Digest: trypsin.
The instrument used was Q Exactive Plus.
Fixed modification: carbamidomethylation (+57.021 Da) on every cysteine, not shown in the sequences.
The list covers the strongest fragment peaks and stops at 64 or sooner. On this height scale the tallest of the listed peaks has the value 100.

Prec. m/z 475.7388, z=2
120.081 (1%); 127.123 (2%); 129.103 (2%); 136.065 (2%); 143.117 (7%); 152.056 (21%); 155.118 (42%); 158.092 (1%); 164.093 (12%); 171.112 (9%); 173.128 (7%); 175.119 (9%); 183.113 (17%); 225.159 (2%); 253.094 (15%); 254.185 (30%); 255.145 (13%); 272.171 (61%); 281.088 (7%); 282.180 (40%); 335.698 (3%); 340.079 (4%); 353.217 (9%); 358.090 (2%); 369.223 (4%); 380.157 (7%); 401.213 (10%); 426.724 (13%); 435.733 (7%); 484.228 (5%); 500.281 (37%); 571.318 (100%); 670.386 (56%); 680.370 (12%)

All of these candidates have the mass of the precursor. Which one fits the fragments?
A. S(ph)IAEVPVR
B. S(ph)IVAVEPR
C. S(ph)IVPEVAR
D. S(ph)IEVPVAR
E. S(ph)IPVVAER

(B)
Looking at matched b and y ions, we get 4 for A, 9 for B, 6 for C, 4 for D and 4 for E.

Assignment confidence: very high
Interpreted peaks:
internal VA-CO	143.117
y1-NH3	158.092
internal VA	171.112
y1	175.119
b2-H3PO4	183.113
a2	253.094
y2-NH3	255.145
y2	272.171
b2	281.088
b3-H3PO4	282.180
y6++	335.698
b4-H3PO4	353.217
b3	380.157
y3	401.213
y4	500.281
y5	571.318
y6	670.386